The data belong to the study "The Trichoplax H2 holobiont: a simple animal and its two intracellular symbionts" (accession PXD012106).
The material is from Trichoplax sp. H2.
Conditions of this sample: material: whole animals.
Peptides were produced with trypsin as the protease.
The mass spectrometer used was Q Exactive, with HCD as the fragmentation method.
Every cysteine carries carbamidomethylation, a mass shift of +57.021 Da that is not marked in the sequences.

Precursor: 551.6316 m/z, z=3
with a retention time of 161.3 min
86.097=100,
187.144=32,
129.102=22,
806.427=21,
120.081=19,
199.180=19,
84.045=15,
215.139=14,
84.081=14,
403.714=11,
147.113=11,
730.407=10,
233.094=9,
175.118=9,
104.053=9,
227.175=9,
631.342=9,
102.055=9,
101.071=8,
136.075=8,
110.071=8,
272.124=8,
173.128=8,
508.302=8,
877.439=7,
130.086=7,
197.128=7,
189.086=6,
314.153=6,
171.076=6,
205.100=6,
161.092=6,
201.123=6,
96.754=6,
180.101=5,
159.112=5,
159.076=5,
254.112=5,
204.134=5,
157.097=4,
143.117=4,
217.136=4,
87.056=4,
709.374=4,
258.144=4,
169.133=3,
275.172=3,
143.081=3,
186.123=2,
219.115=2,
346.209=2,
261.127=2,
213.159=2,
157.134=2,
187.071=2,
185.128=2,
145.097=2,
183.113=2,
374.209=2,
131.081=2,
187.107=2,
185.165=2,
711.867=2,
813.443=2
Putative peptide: TSTIVTMLPSNPHVR - 90%
Modified residues: none
Molecular formula: C71H121N21O22S
Error: +0.8 ppm
Explained intensity: 37%
Bond coverage: 5 of 14
Protein match: 3-hydroxyisobutyrate dehydrogenase, mitochondrial (TRIADDRAFT_50898, B3S8J7)
Fragment matches:
| m/z | ion |
|---|---|
| 86.097 | imm L/I |
| 806.427 | y7 |
| 403.714 | y7^2 |
| 175.118 | y1 |
| 104.053 | imm M |
| 110.071 | imm H |
| 272.124 | b3-H2O |
| 508.302 | y4 |
| 189.086 | b2 |
| 171.076 | b2-H2O |
| 161.092 | a2 |
| 87.056 | imm N |
| 709.374 | y6 |